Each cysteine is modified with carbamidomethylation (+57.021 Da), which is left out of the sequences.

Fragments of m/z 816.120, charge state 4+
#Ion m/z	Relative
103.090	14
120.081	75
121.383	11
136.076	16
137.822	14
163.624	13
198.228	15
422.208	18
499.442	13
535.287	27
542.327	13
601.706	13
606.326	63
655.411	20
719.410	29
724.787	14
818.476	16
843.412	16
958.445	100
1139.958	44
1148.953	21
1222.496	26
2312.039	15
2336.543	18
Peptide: IRLDETDDPDDYGDRESGCSFVLALM(ox)QK
Conf.: 0.90
Alternatives: none close
Modifications: oxidation on M26
Chemical formula: C136H213N37O52S2
Calculated mass: 3260.4602 Da
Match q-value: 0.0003
Source protein: Calpain-1 catalytic subunit (CAPN1, P07384)
Location: 399-426
Neutral mass: 3260.451 Da
Order not fixed by the main ion series: I1-D7, P9-S20, M26-K28
Labelled peaks: 120.081: F immonium | 136.076: Y immonium | 422.208: y3 | 535.287: y4 | 542.327: y5-CH4SO | 606.326: y5 | 655.411: y6-CH4SO | 719.410: y6 | 818.476: y7 | 843.412: b7 | 958.445: b8 | 1139.958: b20-H2O++ | 1148.953: b20++ | 1222.496: b21++

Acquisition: Sample: Homo sapiens. Recorded for this sample: run type: fraction series; material: kidney cortex biopsy, pooled; fraction: gel slice 09. The protein sample was treated with trypsin for digestion. Acquired on Q Exactive HF.